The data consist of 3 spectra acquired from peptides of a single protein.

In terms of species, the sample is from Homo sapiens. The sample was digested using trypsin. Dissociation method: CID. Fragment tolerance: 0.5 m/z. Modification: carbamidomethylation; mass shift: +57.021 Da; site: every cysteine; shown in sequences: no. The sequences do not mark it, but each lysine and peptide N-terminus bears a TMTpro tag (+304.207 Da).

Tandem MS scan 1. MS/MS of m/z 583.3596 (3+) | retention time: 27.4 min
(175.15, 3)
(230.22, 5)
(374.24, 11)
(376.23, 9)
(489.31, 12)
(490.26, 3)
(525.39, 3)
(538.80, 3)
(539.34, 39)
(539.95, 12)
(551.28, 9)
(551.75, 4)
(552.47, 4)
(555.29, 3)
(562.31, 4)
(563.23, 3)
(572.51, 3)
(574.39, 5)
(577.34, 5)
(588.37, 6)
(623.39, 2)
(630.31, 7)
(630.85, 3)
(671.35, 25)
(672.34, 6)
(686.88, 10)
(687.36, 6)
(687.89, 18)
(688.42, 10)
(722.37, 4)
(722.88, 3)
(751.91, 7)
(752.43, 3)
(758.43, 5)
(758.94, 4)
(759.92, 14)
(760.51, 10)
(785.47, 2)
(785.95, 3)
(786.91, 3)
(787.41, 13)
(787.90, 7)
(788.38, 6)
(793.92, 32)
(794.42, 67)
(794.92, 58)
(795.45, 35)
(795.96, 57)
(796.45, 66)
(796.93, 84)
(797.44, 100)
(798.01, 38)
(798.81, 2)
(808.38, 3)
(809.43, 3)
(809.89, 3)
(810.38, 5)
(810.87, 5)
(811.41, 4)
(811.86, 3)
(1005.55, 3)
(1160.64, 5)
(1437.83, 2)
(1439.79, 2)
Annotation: 175.15 = y1, 374.24 = y3, 574.39 = y5, 671.35 = y6, 1160.64 = y8, 630.31 = y9 2+, 686.88 = y10 2+, 376.23 = b1, 489.31 = b2, 588.37 = b3, 539.34 = b5 2+, 623.39 = b7 2+, 687.89 = b8 2+, 751.91 = b9 2+, 787.41 = b10 2+, 490.26 = b2 iso1, 672.34 = y6 iso1
Best match: ALVGKPAEQAR - 99%

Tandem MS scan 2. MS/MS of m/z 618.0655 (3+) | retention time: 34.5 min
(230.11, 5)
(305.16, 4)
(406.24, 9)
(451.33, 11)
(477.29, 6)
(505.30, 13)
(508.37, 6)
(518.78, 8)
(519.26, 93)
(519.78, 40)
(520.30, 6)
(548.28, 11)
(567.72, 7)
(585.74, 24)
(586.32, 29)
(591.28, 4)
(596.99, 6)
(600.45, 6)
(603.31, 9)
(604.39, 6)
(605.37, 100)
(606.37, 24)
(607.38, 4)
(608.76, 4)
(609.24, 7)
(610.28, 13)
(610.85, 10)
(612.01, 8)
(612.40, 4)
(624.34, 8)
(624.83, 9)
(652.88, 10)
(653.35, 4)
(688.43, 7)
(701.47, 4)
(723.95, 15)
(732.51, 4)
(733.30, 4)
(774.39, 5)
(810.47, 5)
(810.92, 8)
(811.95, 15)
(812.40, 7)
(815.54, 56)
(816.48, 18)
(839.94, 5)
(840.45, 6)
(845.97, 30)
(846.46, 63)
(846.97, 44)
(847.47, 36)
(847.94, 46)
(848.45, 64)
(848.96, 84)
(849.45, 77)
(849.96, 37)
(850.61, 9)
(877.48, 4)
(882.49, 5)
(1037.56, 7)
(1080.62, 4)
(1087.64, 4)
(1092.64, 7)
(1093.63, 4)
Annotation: 451.33 = y1, 508.37 = y2, 815.54 = y5, 652.88 = y7 2+, 688.43 = y8 2+, 723.95 = y9 2+, 406.24 = b1, 477.29 = b2, 548.28 = b3, 1037.56 = b5, 519.26 = b5 2+, 605.37 = y3 or b4, 624.83 = y6 2+ or b7 2+, 816.48 = y5 iso1
Best match: TAAGKPLPGK - 99%

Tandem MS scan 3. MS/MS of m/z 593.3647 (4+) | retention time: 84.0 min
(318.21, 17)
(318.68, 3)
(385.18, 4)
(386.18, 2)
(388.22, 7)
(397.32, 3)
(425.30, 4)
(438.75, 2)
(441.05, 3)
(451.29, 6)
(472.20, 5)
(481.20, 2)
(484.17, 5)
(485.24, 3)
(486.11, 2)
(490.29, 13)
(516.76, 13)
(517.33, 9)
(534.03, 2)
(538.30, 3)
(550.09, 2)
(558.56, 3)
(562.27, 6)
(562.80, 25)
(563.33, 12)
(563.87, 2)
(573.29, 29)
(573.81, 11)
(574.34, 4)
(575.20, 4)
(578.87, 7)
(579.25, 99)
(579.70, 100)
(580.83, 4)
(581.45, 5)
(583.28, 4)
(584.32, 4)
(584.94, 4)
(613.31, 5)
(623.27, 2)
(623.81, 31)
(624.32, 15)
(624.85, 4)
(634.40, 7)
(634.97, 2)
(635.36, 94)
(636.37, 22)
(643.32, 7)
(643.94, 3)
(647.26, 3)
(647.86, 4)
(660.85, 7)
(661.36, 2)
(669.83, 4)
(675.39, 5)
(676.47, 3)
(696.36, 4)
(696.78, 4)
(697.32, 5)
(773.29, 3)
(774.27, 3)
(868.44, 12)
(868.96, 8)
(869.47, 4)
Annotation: 451.29 = y1, 538.30 = y2, 635.36 = y3, 318.21 = y3 2+, 562.80 = y5 2+, 516.76 = b7 2+, 573.29 = b8 2+, 623.81 = b9 2+, 868.44 = b11 2+, 634.40 = a3, 636.37 = y3 iso1
Best match: ELDVSIALTGKPSK - 99%

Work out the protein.
WD repeat- and FYVE domain-containing protein 4 (WDFY4, Q6ZS81).